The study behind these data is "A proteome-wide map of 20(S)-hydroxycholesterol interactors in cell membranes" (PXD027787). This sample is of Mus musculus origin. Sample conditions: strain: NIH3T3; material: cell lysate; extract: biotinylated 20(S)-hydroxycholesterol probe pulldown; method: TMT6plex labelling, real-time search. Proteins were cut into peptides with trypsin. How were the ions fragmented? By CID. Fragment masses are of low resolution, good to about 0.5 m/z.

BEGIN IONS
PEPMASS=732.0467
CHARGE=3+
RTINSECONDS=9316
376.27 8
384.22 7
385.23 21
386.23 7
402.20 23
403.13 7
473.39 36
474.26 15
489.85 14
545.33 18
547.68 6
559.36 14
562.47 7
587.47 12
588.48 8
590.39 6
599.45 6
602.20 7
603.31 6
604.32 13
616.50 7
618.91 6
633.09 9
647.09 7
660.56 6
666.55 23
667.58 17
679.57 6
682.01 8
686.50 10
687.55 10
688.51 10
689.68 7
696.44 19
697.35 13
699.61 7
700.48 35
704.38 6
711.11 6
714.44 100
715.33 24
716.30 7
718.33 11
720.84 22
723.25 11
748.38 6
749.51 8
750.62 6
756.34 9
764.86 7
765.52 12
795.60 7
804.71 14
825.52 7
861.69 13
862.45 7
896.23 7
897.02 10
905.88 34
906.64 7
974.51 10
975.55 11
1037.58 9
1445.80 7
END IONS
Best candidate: NGDTC[+57.0215]VTLLDLELYNPK[+229.1629] [99%]
Modifications: carbamidomethylation on C5 and a TMT 6/10/11-plex tag on K17
Formula: C93[13C]4H157N22[15N]O32S
Calculated mass: 2193.1190 Da
Intensity explained: 24%
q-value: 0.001
Protein: Prolow-density lipoprotein receptor-related protein 1 (Lrp1, Q91ZX7)
Species: Mus musculus
Precursor neutral mass: 2193.118 Da
Residues whose order the peaks leave open: N1-T7, L11-E12
Peak annotations: 376.27 y(1), 473.39 y(2), 474.26 y(2) isotope, 545.33 b(10)²⁺, 587.47 y(3), 666.55 b(12)²⁺, 723.25 b(13)²⁺, 748.38 b(7), 765.52 y(11)-H2O²⁺, 795.60 b(14)-H2O²⁺, 804.71 b(14)²⁺, 861.69 b(15)²⁺, 974.51 b(9), 975.55 y(6)-NH3